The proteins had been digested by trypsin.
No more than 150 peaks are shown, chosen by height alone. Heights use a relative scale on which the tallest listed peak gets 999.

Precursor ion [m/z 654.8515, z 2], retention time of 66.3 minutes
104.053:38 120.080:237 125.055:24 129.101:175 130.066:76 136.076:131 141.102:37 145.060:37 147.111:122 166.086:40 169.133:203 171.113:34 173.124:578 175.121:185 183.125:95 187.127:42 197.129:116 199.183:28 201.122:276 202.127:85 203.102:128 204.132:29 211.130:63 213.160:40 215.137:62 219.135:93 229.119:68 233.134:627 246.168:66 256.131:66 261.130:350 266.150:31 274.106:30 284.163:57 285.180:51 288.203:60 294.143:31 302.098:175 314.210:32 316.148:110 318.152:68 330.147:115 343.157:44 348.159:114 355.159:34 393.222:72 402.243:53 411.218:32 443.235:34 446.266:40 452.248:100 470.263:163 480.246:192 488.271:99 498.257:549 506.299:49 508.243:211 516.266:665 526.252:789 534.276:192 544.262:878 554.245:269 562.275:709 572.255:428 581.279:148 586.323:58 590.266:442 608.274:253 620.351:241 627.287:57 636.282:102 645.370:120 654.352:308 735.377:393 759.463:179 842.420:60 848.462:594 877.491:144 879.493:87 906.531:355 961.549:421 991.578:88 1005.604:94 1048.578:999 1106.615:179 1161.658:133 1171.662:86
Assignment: M[Oxidation]LSILDNIFAR (very strong)
Calculated monoisotopic mass: 1307.6908 Da; Precursor mass error: -1.8 ppm; Matched intensity: 30%; Bond coverage: 9 of 10; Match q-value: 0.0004; Observed mass: 1307.688 Da; Order not shown by the fragments: F9-A10
Peak labels: y9 = 1048.578, a2 = 233.134, y7 = 848.462, y8 = 961.549, y6 = 735.377, b2 = 261.130, y5 = 620.351, imm F = 120.080, y1 = 175.121, y10 = 1161.658, b2-CH4SO = 197.129, b3-H2O = 330.147, b3 = 348.159, y3 = 393.222, b3-CH4SO = 284.163, y4 = 506.299, imm M = 104.053, b4-H2O = 443.235